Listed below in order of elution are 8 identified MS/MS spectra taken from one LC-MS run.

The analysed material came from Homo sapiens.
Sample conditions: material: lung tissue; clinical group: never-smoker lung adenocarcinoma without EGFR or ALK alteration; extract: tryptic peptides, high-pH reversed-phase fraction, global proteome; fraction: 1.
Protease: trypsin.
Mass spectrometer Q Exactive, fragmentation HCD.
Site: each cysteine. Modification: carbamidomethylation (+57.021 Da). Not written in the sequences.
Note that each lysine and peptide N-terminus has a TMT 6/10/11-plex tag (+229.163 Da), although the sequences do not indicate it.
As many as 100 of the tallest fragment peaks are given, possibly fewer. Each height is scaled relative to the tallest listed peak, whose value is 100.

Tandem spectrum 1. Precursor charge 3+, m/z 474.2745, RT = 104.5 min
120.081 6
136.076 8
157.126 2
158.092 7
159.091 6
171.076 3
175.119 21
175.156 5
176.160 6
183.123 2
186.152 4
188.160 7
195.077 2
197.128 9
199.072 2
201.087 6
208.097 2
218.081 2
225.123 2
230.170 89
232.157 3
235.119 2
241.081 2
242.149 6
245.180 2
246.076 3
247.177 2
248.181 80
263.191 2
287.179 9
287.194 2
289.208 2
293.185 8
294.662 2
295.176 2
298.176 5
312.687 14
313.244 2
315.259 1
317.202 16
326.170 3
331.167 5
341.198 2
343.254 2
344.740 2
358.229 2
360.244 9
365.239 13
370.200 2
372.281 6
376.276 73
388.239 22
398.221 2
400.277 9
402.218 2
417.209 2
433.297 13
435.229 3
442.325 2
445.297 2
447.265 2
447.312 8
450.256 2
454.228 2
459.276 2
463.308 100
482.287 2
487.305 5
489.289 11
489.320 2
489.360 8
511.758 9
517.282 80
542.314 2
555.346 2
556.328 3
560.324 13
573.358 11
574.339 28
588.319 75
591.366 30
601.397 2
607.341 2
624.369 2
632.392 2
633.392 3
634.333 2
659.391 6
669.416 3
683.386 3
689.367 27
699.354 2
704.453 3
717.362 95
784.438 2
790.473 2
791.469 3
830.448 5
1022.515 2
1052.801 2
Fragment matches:
y(1) +K 376.276
y(2) +S 463.308
y(2)++ 232.157
y(3) +Q 591.366
y(4) +L 704.453
b(1) +S 317.202
b(2) +A 388.239
b(3) +E 517.282
b(4) +A 588.319
b(5) +E 717.362
b(6) +L 830.448
y(2)-H2O 445.297
y(3)-H2O 573.358
y(3)-NH3 574.339
y(3)-H2O++ 287.179
b(5)-H2O 699.354
a(1) 289.208
a(2) 360.244
a(3) 489.289
a(4) 560.324
a(5) 689.367
int(AE) 201.087
int(LQ) 242.149
whole tag 230.170
Leading candidate: SAEAELQSK
Est. probability: 0.99

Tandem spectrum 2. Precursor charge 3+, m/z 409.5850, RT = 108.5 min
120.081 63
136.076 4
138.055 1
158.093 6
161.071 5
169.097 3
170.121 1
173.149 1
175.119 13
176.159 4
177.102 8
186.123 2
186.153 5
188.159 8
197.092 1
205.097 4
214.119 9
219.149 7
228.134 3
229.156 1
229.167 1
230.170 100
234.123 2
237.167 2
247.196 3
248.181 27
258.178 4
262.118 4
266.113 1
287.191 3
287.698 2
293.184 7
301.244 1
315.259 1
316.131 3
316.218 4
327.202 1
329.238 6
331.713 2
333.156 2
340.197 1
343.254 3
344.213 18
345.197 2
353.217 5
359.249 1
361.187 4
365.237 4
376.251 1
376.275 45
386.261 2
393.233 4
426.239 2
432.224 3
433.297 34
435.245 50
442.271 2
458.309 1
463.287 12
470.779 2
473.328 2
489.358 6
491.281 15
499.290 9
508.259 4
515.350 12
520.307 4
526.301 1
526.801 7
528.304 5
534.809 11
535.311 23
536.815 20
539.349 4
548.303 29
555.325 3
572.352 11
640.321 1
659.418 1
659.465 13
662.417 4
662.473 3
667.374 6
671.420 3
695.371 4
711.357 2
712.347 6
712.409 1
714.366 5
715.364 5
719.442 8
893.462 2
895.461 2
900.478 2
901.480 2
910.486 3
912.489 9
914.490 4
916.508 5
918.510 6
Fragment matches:
y(1) +K 376.275
y(5)++ 442.271
y(6)++ +G 470.779
b(1) +G 287.191
b(2) +G 344.213
b(3) +F 491.281
b(4) +G 548.303
b(5) +F 695.371
b(6)++ +R 426.239
y(1)-NH3 359.249
y(2)-NH3 515.350
y(2)-NH3++ 258.178
y(3)-NH3 662.417
y(3)-NH3++ 331.713
y(4)-NH3 719.442
a(2) 316.218
a(3) 463.287
a(4) 520.307
a(5) 667.374
int(GFG) 262.118
imm(F) 120.081
whole tag 230.170
Leading candidate: GGFGFRK
Est. probability: 0.95

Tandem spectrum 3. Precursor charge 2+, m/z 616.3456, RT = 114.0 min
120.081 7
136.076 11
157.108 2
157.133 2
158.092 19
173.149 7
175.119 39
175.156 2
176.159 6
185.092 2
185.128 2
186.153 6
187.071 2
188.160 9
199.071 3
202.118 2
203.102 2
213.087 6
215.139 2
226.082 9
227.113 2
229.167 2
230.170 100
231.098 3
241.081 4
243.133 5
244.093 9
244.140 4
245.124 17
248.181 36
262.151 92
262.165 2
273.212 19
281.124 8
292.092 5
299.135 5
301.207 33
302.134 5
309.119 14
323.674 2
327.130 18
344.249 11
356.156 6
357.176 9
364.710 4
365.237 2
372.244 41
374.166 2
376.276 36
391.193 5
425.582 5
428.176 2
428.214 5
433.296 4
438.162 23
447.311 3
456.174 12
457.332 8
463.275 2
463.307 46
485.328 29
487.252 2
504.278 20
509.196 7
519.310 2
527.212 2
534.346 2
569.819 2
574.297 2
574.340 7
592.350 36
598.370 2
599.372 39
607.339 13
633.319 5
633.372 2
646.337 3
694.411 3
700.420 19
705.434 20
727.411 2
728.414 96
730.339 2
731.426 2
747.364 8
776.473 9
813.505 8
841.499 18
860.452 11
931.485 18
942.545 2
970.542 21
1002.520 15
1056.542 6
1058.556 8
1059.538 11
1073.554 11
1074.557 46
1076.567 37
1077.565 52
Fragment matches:
y(1) +R 175.119
y(2) +S 262.151
y(3) +E 391.193
y(4) +I 504.278
y(5) +E 633.319
y(6) +N 747.364
y(7) +L 860.452
y(8) +A 931.485
b(1) +A 301.207
b(2) +A 372.244
b(3) +L 485.328
b(4) +N 599.372
b(5) +E 728.414
b(6) +I 841.499
b(7) +E 970.542
y(1)-H2O 157.108
y(1)-NH3 158.092
y(2)-H2O 244.140
y(2)-NH3 245.124
y(3)-NH3 374.166
y(4)-NH3 487.252
y(6)-NH3 730.339
a(1) 273.212
a(2) 344.249
a(3) 457.332
a(5) 700.420
a(6) 813.505
a(7) 942.545
precursor-H2O++ 607.339
int(AL-CO) 157.133
int(AL) 185.128
int(EI-CO) 215.139
int(NE-H2O) 226.082
int(EI) 243.133
int(NE) 244.093
int(LNE) 357.176
int(ALNE) 428.214
whole tag 230.170
Leading candidate: AALNEIESR
Est. probability: 0.99

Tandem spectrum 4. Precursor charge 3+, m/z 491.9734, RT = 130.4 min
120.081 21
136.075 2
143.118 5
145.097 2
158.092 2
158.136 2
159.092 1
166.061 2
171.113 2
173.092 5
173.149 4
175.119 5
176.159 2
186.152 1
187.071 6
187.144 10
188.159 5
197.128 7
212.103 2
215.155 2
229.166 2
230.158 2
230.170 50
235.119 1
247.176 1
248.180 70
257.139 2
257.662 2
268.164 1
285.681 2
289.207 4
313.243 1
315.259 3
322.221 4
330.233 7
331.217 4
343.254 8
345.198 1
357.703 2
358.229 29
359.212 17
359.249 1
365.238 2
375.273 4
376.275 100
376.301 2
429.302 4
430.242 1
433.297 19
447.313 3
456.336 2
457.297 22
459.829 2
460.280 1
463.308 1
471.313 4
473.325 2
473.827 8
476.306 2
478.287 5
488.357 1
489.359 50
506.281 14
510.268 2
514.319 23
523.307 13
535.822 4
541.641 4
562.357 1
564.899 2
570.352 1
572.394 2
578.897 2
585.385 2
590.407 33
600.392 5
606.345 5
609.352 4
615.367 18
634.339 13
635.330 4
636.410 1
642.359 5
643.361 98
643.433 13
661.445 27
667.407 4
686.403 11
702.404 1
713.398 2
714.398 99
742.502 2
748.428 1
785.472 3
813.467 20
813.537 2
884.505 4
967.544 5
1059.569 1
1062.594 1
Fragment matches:
y(1) +K 376.275
y(2) +L 489.359
y(3) +T 590.407
y(4) +A 661.445
b(1) +Q 358.229
b(2) +V 457.297
b(3) +G 514.319
b(4) +E 643.361
b(5) +A 714.398
b(6) +V 813.467
b(7) +A 884.505
y(1)-NH3 359.249
y(3)-H2O 572.394
y(4)-H2O 643.433
y(4)-H2O++ 322.221
y(5)-H2O 742.502
y(6)-H2O 813.537
b(8)-H2O 967.544
a(1) 330.233
a(2) 429.302
a(4) 615.367
a(5) 686.403
a(6) 785.472
int(AV-CO) 143.118
int(AT-CO) 145.097
int(AV) 171.113
int(AT) 173.092
int(GE) 187.071
whole tag 230.170
Leading candidate: QVGEAVATLK
Est. probability: 0.99

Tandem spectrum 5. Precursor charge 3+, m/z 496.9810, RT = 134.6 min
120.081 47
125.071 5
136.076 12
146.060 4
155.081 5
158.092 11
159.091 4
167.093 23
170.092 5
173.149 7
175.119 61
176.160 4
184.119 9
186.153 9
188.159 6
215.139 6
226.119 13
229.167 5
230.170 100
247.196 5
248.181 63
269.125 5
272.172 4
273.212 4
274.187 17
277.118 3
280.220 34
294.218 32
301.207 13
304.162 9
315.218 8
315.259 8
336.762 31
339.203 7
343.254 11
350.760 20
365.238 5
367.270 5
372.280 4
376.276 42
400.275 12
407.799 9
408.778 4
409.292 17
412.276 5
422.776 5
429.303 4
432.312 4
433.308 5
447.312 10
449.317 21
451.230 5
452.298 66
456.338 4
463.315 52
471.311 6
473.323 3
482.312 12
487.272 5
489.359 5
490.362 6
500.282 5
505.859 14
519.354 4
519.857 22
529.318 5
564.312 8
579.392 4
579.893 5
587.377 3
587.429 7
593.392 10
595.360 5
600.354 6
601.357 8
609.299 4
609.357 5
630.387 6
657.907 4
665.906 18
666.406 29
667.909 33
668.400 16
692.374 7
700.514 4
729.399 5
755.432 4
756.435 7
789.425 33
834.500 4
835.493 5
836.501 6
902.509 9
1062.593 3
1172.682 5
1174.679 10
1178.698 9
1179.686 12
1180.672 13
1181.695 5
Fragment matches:
y(1) +R 175.119
y(2) +E 304.162
y(3) +F 451.230
y(3)++ 226.119
y(4) +L 564.312
y(5) +Q 692.374
y(6) +P 789.425
y(7) +L 902.509
b(1) +K 587.429
b(1)++ 294.218
b(2) +L 700.514
b(2)++ 350.760
b(4)++ +PQ 463.315
b(5)++ +L 519.857
b(6)++ +F 593.392
b(7)++ +E 657.907
y(1)-NH3 158.092
int(LPQ) 339.203
imm(F) 120.081
whole tag 230.170
Leading candidate: KLPQLFER
Est. probability: 0.99

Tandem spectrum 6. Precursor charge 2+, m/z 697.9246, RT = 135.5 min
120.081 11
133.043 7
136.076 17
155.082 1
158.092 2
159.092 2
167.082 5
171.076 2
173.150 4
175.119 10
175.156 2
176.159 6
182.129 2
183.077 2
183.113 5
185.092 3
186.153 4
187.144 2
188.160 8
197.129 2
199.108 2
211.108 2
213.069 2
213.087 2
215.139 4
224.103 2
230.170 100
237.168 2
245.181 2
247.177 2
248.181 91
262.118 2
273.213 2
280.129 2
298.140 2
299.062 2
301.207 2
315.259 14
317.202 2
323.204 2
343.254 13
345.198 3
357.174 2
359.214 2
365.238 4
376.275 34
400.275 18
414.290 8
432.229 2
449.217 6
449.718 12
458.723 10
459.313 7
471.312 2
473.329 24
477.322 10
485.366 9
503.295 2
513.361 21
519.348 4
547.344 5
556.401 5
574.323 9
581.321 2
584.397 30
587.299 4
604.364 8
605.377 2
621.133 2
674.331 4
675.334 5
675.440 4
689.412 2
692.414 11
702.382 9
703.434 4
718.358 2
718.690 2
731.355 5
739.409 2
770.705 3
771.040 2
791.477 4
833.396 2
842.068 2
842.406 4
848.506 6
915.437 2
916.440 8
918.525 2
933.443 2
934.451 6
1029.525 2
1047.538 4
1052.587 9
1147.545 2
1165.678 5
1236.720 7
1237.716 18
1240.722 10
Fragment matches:
y(1) +K 376.275
y(2) +T 477.322
y(3) +Q 605.377
y(4) +S 692.414
y(5) +V 791.477
y(6) +G 848.506
y(8) +GF 1052.587
b(1) +L 343.254
b(2) +G 400.275
b(3) +F 547.344
b(4) +G 604.364
b(5) +V 703.434
b(7) +SQ 918.525
y(2)-H2O 459.313
a(1) 315.259
a(3) 519.348
a(5) 675.440
precursor-NH3++ 689.412
int(GFG) 262.118
imm(F) 120.081
whole tag 230.170
Leading candidate: LGFGVSQTK
Est. probability: 0.99

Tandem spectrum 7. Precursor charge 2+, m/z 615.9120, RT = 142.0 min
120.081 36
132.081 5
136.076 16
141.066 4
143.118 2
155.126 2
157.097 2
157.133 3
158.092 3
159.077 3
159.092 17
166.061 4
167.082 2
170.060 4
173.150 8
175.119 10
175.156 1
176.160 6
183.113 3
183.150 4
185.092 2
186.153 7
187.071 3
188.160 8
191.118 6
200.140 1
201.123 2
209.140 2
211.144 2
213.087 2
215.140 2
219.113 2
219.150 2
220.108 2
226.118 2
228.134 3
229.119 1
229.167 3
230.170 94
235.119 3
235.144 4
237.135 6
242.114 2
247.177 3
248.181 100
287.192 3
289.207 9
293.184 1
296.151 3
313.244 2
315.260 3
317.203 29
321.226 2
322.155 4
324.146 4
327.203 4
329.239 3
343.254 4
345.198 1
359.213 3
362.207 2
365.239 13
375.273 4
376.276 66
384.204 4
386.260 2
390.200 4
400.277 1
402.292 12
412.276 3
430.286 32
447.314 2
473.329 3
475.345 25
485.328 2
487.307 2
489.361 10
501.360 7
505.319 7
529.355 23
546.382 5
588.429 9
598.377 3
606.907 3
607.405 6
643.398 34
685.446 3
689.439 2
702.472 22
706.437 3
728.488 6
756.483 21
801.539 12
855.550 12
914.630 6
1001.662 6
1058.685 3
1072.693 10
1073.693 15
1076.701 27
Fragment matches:
y(1) +K 376.276
y(2) +V 475.345
y(3) +I 588.429
y(4) +N 702.472
y(5) +V 801.539
y(6) +L 914.630
b(1) +S 317.203
b(2) +L 430.286
b(3) +V 529.355
b(4) +N 643.398
b(5) +I 756.483
b(6) +V 855.550
y(4)-NH3 685.446
b(2)-H2O 412.276
a(1) 289.207
a(2) 402.292
a(3) 501.360
a(5) 728.488
precursor-H2O++ 606.907
precursor-NH3++ 607.405
int(LVN) 327.203
whole tag 230.170
Leading candidate: SLVNIVK
Est. probability: 0.98

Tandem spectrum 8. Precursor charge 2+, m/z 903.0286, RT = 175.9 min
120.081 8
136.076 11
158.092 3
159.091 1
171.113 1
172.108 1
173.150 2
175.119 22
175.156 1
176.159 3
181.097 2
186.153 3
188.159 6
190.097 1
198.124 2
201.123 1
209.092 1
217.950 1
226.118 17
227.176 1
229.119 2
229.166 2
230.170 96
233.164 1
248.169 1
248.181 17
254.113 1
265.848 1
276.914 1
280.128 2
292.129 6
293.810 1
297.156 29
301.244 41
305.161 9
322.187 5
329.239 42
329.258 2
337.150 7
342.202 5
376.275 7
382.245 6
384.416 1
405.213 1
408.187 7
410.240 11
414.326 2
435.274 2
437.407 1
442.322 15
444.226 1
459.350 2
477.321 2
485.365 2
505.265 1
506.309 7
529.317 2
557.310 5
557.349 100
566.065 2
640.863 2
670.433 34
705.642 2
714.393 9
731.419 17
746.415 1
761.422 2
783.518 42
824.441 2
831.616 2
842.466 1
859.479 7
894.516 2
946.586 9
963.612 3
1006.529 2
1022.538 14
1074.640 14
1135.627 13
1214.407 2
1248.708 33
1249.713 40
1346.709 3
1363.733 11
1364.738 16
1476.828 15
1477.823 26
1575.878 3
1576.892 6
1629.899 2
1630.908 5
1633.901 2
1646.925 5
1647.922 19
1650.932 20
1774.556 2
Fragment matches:
y(1) +R 175.119
y(2) +F 322.187
y(3) +I 435.274
y(4) +A 506.309
y(6) +PQ 731.419
y(7) +Q 859.479
y(8) +Y 1022.538
y(9) +I 1135.627
y(10) +I 1248.708
y(11) +D 1363.733
y(12) +L 1476.828
b(1) +V 329.239
b(2) +L 442.322
b(3) +D 557.349
b(4) +I 670.433
b(5) +I 783.518
b(6) +Y 946.586
b(7) +Q 1074.640
y(1)-NH3 158.092
y(2)-NH3 305.161
y(6)-NH3 714.393
y(11)-NH3 1346.709
a(1) 301.244
a(2) 414.326
precursor-NH3++ 894.516
int(QP-CO) 198.124
int(LD-CO) 201.123
int(QP) 226.118
int(II) 227.176
int(LD) 229.119
int(YQ) 292.129
int(PQA) 297.156
int(LDI) 342.202
int(IYQ) 405.213
int(PQAI) 410.240
int(DIIY) 505.265
int(PQAIF) 557.310
imm(F) 120.081
imm(Y) 136.076
whole tag 230.170
y(10) M+1 1249.713
y(11) M+1 1364.738
y(12) M+1 1477.823
Leading candidate: VLDIIYQPQAIFR
Est. probability: 0.99